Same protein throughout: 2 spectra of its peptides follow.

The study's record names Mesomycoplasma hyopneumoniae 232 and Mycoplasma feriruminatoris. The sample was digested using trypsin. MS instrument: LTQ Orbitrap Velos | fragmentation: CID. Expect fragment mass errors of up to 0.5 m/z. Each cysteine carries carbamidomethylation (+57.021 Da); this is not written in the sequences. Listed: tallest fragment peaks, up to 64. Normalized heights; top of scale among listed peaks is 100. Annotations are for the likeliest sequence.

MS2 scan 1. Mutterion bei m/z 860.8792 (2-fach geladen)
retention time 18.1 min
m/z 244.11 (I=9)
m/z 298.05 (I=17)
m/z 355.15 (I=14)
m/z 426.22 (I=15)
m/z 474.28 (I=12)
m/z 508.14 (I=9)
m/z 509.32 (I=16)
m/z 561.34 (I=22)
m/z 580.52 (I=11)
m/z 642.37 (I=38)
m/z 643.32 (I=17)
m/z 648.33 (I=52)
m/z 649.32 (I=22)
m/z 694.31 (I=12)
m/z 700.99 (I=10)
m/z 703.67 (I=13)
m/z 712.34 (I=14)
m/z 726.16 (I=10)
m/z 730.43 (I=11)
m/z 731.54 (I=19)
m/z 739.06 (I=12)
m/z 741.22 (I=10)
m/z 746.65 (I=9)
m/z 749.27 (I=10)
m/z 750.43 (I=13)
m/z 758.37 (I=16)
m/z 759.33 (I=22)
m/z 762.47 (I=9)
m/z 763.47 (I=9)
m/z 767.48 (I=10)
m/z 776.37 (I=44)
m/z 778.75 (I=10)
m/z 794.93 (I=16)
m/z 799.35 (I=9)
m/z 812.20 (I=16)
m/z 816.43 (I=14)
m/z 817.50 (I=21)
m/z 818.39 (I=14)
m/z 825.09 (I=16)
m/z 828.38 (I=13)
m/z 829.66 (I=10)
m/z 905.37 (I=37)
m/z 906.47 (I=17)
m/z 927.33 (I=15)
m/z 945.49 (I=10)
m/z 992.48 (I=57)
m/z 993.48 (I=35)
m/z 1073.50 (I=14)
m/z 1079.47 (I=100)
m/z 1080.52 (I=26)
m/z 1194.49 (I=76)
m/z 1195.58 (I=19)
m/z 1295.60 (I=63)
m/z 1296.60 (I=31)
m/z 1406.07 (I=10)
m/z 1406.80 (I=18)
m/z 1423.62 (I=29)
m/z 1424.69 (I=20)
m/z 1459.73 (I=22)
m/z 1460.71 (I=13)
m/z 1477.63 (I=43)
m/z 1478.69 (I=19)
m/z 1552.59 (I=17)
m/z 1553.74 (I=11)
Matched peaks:
244.11 y2+ +PK
474.28 y4+ +TE
561.34 y5+ +S
648.33 y6+ +S
776.37 y7+ +Q
905.37 y8+ +E
992.48 y9+ +S
1079.47 y10+ +S
1194.49 y11+ +D
1295.60 y12+ +T
1423.62 y13+ +Q
1552.59 y14+ +E
298.05 b3+ +PAE
426.22 b4+ +Q
642.37 b6+ +TD
816.43 b8+ +SS
945.49 b9+ +E
1073.50 b10+ +Q
1477.63 b14+
355.15 y3-H2O+
758.37 y7-H2O+
759.33 y7-NH3+
509.32 b5-H2O+
799.35 b8-NH3+
927.33 b9-H2O+
712.34 b7-NH3+ or y13++
643.32 b6+ isotope
649.32 y6+ isotope
906.47 y8+ isotope
993.48 y9+ isotope
1080.52 y10+ isotope
1195.58 y11+ isotope
1296.60 y12+ isotope
1424.69 y13+ isotope
1478.69 b14+ isotope
1553.74 y14+ isotope
Candidate: PAEQTDSSEQSSTEPK, 99%

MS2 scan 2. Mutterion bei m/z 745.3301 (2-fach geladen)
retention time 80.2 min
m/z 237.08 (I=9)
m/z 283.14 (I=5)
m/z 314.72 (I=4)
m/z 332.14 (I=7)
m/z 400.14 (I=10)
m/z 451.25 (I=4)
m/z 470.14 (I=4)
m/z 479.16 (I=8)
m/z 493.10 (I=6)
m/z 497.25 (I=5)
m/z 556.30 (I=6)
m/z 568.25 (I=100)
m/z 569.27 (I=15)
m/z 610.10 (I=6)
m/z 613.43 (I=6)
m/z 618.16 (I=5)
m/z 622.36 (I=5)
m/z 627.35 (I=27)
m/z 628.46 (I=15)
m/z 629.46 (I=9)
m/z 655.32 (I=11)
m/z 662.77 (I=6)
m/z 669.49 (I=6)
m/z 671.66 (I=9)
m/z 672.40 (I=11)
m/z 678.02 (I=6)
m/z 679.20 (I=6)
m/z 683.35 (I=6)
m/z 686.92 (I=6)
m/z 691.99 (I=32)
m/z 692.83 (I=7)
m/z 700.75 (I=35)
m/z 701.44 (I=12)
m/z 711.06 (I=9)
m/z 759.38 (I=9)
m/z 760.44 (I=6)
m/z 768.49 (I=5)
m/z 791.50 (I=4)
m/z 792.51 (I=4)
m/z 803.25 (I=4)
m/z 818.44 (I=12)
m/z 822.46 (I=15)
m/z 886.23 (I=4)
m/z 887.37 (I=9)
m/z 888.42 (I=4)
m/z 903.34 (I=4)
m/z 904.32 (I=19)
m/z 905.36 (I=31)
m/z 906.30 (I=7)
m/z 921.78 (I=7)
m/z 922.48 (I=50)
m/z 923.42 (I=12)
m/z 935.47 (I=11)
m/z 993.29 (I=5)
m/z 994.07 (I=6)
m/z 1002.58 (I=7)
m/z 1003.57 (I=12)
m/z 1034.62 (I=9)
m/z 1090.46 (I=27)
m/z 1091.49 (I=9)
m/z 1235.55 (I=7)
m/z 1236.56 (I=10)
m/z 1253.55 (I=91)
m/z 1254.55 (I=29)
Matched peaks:
237.08 y2+ +FA
568.25 y5+ +PAY
818.44 y7+ +SY
1003.57 y9+ +GQ
672.40 b7+
759.38 b8+ +S
922.48 b9+ +Y
1253.55 b12+ +PAY
470.14 b5-NH3+
655.32 b7-NH3+
904.32 b9-H2O+
905.36 b9-NH3+
1235.55 b12-H2O+
1236.56 b12-NH3+
400.14 y3+ or b4+
1090.46 y10+ or b11+
569.27 y5+ isotope
906.30 b9-NH3+ isotope
923.42 b9+ isotope
1254.55 b12+ isotope
Candidate: DGNLSGQSYPAYFA, 99%

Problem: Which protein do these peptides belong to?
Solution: Surface lipoprotein (p65, Q5ZZN0, Mesomycoplasma hyopneumoniae).

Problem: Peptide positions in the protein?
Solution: DGNLSGQSYPAYFA (68-81), PAEQTDSSEQSSTEPK (610-625).

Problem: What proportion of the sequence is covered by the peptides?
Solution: The sequence coverage is 30 of 627 residues, equal to 5%.